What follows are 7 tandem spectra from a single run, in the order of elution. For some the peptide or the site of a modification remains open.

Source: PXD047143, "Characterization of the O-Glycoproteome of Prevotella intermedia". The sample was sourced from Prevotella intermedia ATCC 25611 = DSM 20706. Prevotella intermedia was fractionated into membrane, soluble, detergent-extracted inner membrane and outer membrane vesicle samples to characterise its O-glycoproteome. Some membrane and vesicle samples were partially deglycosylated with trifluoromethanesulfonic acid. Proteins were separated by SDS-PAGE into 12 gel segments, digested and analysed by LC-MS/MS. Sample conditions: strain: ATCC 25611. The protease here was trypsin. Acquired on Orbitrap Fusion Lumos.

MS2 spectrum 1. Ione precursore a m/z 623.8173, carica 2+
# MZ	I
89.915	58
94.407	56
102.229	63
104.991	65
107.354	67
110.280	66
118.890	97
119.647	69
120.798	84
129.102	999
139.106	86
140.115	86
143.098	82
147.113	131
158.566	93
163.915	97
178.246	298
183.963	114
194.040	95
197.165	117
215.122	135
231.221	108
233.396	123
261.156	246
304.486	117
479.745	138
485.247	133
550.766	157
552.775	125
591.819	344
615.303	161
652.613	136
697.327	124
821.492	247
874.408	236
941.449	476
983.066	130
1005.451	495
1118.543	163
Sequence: KIMLM[Oxidation]ESHNK - 98%
Theoretical neutral mass: 1245.6210 Da | Mass error: -0.7 ppm | Precursor neutral mass: 1245.620 Da
Identified fragments: 129.102 = y1-H2O+; 147.113 = y1+; 261.156 = y2+; 485.247 = y4+; 550.766 = b9++; 591.819 = parent-CH4SO++; 615.303 = parent-NH3++; 697.327 = y6-CH4SO+; 874.408 = y7+; 941.449 = y8-CH4SO+; 1005.451 = y8+; 1118.543 = y9+

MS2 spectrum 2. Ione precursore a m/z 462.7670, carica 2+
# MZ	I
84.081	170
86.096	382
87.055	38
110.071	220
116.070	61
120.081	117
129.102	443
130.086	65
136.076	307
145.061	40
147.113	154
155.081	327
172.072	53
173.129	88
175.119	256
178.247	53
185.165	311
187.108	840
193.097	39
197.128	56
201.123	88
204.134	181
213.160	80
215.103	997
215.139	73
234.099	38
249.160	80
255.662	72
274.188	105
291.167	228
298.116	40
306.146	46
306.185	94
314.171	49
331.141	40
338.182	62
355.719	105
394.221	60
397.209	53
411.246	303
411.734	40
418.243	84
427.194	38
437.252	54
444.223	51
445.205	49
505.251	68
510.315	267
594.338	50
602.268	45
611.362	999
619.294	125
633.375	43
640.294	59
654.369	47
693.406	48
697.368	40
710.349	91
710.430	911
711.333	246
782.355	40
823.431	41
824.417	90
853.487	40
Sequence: AE[Methyl]VTVHVR - 90%
Theoretical neutral mass: 923.5189 Da | Mass error: +0.6 ppm | Precursor neutral mass: 923.519 Da
Identified fragments: 110.071 = immonium H; 173.129 = int(VT-CO); 175.119 = y1+; 187.108 = a2+; 201.123 = int(VT); 215.103 = b2+; 255.662 = y4++; 274.188 = y2+; 306.185 = y5++; 314.171 = b3+; 338.182 = int(TVH); 355.719 = y6++; 394.221 = y3-NH3+; 397.209 = b4-H2O+; 411.246 = y3+; 418.243 = y7-H2O++; 437.252 = int(VTVH); 510.315 = y4+; 594.338 = y5-NH3+; 611.362 = y5+; 693.406 = y6-NH3+; 710.430 = y6+; 853.487 = y7+

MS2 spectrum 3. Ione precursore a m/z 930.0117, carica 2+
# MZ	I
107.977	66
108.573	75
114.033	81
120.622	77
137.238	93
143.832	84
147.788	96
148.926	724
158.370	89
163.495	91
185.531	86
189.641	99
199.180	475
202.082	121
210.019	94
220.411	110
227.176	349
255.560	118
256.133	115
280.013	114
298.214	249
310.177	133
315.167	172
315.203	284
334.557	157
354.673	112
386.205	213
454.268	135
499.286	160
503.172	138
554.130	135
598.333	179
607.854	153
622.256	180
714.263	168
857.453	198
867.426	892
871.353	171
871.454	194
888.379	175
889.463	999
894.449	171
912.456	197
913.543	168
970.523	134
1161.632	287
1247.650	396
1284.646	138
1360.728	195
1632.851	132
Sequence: IIASNLSTAVPH[Carbamidomethyl]HSLNK - 35%; alternatively anything else - 65%
Precursor neutral mass: 1858.009 Da
Identified fragments: 199.180 = a2+; 227.176 = b2+; 298.214 = b3+; 315.167 = int(SNL); 386.205 = int(IASN); 499.286 = b5+; 598.333 = y5+; 871.454 = y7-H2O+; 889.463 = y7+; 970.523 = y8-H2O+; 1247.650 = y11+; 1360.728 = y12+; 1632.851 = y15+

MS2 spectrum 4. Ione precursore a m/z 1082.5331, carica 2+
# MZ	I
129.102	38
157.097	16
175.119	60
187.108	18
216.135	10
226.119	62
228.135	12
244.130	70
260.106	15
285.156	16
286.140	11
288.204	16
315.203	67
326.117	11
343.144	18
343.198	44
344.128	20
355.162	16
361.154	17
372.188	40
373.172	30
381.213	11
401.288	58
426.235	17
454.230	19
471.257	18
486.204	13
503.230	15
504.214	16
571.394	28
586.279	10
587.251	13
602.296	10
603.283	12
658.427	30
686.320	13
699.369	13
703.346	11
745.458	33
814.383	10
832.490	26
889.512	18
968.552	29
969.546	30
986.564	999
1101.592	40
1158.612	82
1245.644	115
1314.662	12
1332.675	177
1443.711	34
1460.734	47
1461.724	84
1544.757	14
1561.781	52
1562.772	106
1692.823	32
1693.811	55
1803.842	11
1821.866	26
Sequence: VSGVQMTQ[Deamidated]SSGDPGSSSGILIR - 98%
Theoretical neutral mass: 2163.0478 Da | Mass error: +1.8 ppm | Precursor neutral mass: 2163.052 Da
Identified fragments: 129.102 = int(GV-CO); 157.097 = int(GV); 175.119 = y1+; 187.108 = b2+; 216.135 = a3+; 226.119 = b3-H2O+; 228.135 = int(VQ); 244.130 = b3+; 260.106 = int(QM); 285.156 = int(GVQ); 288.204 = y2+; 315.203 = a4+; 343.144 = int(QMT-H2O); 343.198 = b4+; 361.154 = int(QMT); 372.188 = int(SGVQ); 401.288 = y3+; 454.230 = b5-NH3+; 471.257 = b5+; 571.394 = y5+; 602.296 = b6+; 658.427 = y6+; 686.320 = b7-NH3+; 703.346 = b7+; 745.458 = y7+; 814.383 = b8-H2O+; 832.490 = y8+; 889.512 = y9+; 968.552 = y10-H2O+; 969.546 = y10-NH3+; 986.564 = y10+; 1101.592 = y11+; 1158.612 = y12+; 1245.644 = y13+; 1314.662 = y14-H2O+; 1332.675 = y14+; 1443.711 = y15-H2O+; 1461.724 = y15+; 1544.757 = y16-H2O+; 1562.772 = y16+; 1693.811 = y17+; 1803.842 = y18-H2O+; 1821.866 = y18+

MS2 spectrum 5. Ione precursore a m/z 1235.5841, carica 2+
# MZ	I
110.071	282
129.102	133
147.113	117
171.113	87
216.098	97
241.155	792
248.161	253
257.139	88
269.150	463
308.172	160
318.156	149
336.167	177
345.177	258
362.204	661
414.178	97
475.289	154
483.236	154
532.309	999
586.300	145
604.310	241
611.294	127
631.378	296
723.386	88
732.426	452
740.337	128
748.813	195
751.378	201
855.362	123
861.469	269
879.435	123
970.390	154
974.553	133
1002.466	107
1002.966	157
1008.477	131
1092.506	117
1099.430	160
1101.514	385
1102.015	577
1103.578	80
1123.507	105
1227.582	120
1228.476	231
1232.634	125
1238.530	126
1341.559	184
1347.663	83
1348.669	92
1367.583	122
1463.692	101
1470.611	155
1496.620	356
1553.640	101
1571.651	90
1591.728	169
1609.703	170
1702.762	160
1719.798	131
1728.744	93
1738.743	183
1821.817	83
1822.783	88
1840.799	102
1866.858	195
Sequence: [Delta:H(2)C(2)]-EIPTHFQEDDEEIETVGINTK - 50%; alternatively anything else - 50%
Precursor neutral mass: 2469.154 Da
Identified fragments: 110.071 = immonium H; 129.102 = y1-H2O+; 147.113 = y1+; 171.113 = int(GI); 216.098 = int(NT); 241.155 = a2+; 248.161 = y2+; 269.150 = b2+; 318.156 = int(PTH-H2O); 336.167 = int(PTH); 345.177 = y3-NH3+; 362.204 = y3+; 475.289 = y4+; 483.236 = int(PTHF); 532.309 = y5+; 586.300 = b5-H2O+; 604.310 = b5+; 611.294 = int(PTHFQ); 631.378 = y6+; 723.386 = a6+; 732.426 = y7+; 740.337 = int(PTHFQE); 748.813 = b12++; 751.378 = b6+; 861.469 = y8+; 879.435 = b7+; 974.553 = y9+; 1002.466 = y17++; 1002.966 = y17++ isotope; 1008.477 = b8+; 1092.506 = y19-H2O++; 1101.514 = y19++; 1102.015 = y19++ isotope; 1123.507 = b9+; 1232.634 = y11+; 1238.530 = b10+; 1347.663 = y12+; 1348.669 = y12+ isotope; 1367.583 = b11+; 1496.620 = b12+; 1591.728 = y14+; 1609.703 = b13+; 1702.762 = y15-NH3+; 1719.798 = y15+; 1738.743 = b14+; 1866.858 = y16+

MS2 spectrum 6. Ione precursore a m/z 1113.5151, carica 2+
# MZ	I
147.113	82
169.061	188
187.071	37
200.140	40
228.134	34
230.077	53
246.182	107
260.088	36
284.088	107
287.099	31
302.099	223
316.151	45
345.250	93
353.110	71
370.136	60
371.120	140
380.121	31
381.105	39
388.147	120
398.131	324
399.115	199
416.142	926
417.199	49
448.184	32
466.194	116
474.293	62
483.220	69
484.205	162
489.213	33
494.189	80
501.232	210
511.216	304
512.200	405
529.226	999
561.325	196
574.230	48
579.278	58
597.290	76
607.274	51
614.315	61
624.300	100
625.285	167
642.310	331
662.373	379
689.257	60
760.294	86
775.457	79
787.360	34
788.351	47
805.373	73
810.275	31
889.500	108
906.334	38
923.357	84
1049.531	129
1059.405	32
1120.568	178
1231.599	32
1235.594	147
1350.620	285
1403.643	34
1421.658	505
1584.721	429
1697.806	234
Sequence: [Acetyl]-SGDNILYADDAC[Carbamidomethyl]NITSEVVK - 30%; alternatively anything else - 70%
Precursor neutral mass: 2225.016 Da
Identified fragments: 147.113 = y1+; 169.061 = b2-H2O+; 187.071 = b2+; 200.140 = int(NI-CO); 228.134 = int(NI); 230.077 = int(DN); 246.182 = y2+; 284.088 = b3-H2O+; 287.099 = int(GDN); 302.099 = b3+; 316.151 = int(SEV); 345.250 = y3+; 388.147 = a4+; 398.131 = b4-H2O+; 399.115 = b4-NH3+; 416.142 = b4+; 417.199 = int(TSEV); 474.293 = y4+; 489.213 = int(C[Carbamidomethyl]NIT); 501.232 = a5+; 511.216 = b5-H2O+; 512.200 = b5-NH3+; 529.226 = b5+; 561.325 = y5+; 614.315 = a6+; 624.300 = b6-H2O+; 625.285 = b6-NH3+; 642.310 = b6+; 662.373 = y6+; 775.457 = y7+; 787.360 = b7-H2O+; 788.351 = b7-NH3+; 805.373 = b7+; 889.500 = y8+; 1049.531 = y9+; 1120.568 = y10+; 1235.594 = y11+; 1350.620 = y12+; 1403.643 = y13-H2O+; 1421.658 = y13+; 1584.721 = y14+; 1697.806 = y15+

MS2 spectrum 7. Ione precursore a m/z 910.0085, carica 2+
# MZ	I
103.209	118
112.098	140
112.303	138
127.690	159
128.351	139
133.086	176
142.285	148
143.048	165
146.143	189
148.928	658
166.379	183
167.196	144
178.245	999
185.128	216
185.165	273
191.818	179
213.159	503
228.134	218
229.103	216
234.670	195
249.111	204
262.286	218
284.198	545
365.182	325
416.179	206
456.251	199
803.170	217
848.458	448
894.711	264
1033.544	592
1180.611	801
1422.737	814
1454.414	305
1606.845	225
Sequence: VLAIELFNAAQALE[Methyl]FR - 35%; alternatively anything else - 65%
Precursor neutral mass: 1818.002 Da
Identified fragments: 185.165 = a2+; 213.159 = b2+; 284.198 = b3+; 848.458 = y7+; 1033.544 = y9+; 1180.611 = y10+; 1422.737 = y12+; 1606.845 = y14+